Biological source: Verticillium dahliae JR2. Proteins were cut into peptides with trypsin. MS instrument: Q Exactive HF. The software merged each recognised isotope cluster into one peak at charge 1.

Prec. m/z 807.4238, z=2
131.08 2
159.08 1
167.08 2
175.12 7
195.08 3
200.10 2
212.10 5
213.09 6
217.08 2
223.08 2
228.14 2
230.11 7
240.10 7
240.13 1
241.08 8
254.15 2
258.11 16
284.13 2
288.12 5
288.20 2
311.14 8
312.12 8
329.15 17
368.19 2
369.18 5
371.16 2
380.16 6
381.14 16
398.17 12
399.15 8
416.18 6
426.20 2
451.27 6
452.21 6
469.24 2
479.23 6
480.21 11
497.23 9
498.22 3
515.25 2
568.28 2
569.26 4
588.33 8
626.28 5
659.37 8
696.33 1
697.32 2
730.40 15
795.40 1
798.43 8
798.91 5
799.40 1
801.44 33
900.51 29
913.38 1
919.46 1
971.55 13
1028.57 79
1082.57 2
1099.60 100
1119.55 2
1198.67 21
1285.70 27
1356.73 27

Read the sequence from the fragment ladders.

In neutral form, the 2+ precursor at m/z 807.4238 has a mass of 1612.833 Da.

From a start of water plus a proton (19.018), the y ions read from the C-terminal end:
y1 175.12: +156.10 = R
y2 288.20: +113.08 = L/I
y3 451.27: +163.07 = Y
y4 588.33: +137.06 = H
y5 659.37: +71.04 = A
y6 730.40: +71.03 = A
y7 801.44: +71.04 = A
y8 900.51: +99.07 = V
y9 971.55: +71.04 = A
y10 1028.57: +57.02 = G
y11 1099.60: +71.03 = A
y12 1198.67: +99.07 = V
y13 1285.70: +87.03 = S
y14 1356.73: +71.03 = A
Intact peptide (MH+) less the final y ion: 257.11 = a mass that would fit A + W, or E + Q

The b series is read from the N-terminus and starts from a proton (1.007):
b2 258.11: +257.10 = a mass that would fit A + W, or C(+57.02) + P, or E + Q
b3 329.15: +71.04 = A
b4 416.18: +87.03 = S
b5 515.25: +99.07 = V

What the steps support is <gap 257.10>ASVAGAVAAAHYLR; they leave the rest open. Any L could be I.

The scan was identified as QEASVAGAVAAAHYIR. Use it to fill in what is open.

257.10 = QE (calculated 257.101)
Calculated mass 1612.832 Da; observed 1612.833 Da.

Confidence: 99%
Annotation: 175.12 is y1; 288.20 is y2; 451.27 is y3; 588.33 is y4; 659.37 is y5; 730.40 is y6; 801.44 is y7; 900.51 is y8; 971.55 is y9; 1028.57 is y10; 1099.60 is y11; 1198.67 is y12; 1285.70 is y13; 1356.73 is y14; 258.11 is b2; 329.15 is b3; 416.18 is b4; 515.25 is b5; 1082.57 is y11-17; 240.10 is b2-18; 241.08 is b2-17; 311.14 is b3-18; 312.12 is b3-17; 398.17 is b4-18; 399.15 is b4-17; 497.23 is b5-18; 498.22 is b5-17; 568.28 is b6-18; 569.26 is b6-17; 626.28 is b7-17; 696.33 is b8-18; 697.32 is b8-17; 795.40 is b9-18; 230.11 is a2; 798.43 is parent-18(2+); 798.91 is parent-17(2+); 131.08 is int(AS-28); 159.08 is int(AS); 200.10 is int(AGA); 228.14 is int(VAG); 288.12 is int(EAS)